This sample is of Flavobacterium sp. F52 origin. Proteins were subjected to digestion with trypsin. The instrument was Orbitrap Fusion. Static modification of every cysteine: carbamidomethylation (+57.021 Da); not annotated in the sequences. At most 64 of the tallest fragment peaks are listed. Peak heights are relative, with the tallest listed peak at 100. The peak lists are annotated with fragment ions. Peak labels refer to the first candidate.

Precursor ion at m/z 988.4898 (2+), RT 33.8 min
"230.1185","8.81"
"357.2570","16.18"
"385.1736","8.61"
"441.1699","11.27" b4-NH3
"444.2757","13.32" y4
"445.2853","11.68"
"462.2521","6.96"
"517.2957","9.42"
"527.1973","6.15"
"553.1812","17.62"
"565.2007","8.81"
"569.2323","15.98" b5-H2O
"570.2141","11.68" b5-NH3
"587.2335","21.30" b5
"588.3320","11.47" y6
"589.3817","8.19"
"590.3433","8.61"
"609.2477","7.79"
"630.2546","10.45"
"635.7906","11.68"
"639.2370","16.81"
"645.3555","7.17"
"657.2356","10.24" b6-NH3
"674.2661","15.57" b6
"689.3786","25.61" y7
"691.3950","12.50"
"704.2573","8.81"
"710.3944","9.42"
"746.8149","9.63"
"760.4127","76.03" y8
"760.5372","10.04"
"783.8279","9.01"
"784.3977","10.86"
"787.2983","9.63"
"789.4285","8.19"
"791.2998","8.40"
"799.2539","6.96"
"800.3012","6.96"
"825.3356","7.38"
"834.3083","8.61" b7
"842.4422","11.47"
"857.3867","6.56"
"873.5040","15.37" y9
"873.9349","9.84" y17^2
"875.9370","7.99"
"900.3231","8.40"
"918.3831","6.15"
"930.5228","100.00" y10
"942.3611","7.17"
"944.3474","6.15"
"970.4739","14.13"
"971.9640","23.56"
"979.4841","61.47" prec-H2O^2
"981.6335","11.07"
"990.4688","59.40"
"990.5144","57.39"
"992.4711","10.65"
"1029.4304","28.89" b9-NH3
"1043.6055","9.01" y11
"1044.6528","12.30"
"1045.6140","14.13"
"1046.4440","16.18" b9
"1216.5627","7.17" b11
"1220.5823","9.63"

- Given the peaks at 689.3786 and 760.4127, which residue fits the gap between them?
  It works out to 71.0341, which fits alanine (A) (residue mass 71.0371).

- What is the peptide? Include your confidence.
  QTNNESCVLGLATGSSPIK (confidence 0.99)

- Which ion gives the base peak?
  m/z: 930.5228 | Ion: y10 | Description: the last 10 residues (GLATGSSPIK), charge 1+

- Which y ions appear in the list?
  y4, y6, y7, y8, y9, y10, y11 and y17.